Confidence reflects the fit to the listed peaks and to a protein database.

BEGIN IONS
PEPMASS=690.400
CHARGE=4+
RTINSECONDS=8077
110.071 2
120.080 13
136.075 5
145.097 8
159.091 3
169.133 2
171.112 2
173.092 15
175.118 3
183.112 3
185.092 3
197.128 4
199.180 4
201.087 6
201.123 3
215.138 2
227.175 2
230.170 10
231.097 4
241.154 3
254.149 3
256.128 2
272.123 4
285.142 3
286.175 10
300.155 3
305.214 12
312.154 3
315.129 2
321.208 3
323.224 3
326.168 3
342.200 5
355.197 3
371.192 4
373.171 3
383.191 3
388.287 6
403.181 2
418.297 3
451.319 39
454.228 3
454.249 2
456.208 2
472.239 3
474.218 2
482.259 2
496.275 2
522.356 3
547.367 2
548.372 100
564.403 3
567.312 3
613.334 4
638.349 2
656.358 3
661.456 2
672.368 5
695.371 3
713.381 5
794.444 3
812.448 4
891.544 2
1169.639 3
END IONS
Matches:
- TALLDAAGVASLLTTAEAVVTEIPK[TMTpro]: 90%
Theoretical neutral mass: 2757.5700 Da | Share of listed intensity explained: 70% | Source protein: 60 kDa heat shock protein, mitochondrial (Hspd1, P63038) | Residues: 527-551 | Species: Mus musculus | Precursor neutral mass: 2757.571 Da | Order taken from the database: T1-A2, L4-A7, A10-V20, T21-E22
Annotated peaks:
145.097	a2
171.112	internal-VA
173.092	b2
183.112	internal-SL-H2O
197.128	internal-LT-H2O
199.180	internal-LL-CO
201.087	internal-AE
201.123	internal-SL
215.138	internal-LT
227.175	internal-LL
231.097	internal-TE
272.123	internal-AEA
286.175	b3
300.155	internal-LDA
305.214	cleaved tag
315.129	internal-DAAG
342.200	internal-LLD
371.192	internal-LDAA
373.171	internal-TAEA
403.181	internal-TTAE
451.319	y1
496.275	b5-H2O
548.372	y2
567.312	b6-H2O
638.349	b7-H2O
656.358	b7
661.456	y3
695.371	b8-H2O
713.381	b8
794.444	b9-H2O
812.448	b9
891.544	y5

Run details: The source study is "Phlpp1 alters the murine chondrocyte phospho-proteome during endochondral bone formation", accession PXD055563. The sample comes from Mus musculus. Sample conditions: material: chondrocytes; extract: total protein (unenriched); fraction: 09. The peptides result from digestion with trypsin. Spectra from Orbitrap Fusion Lumos.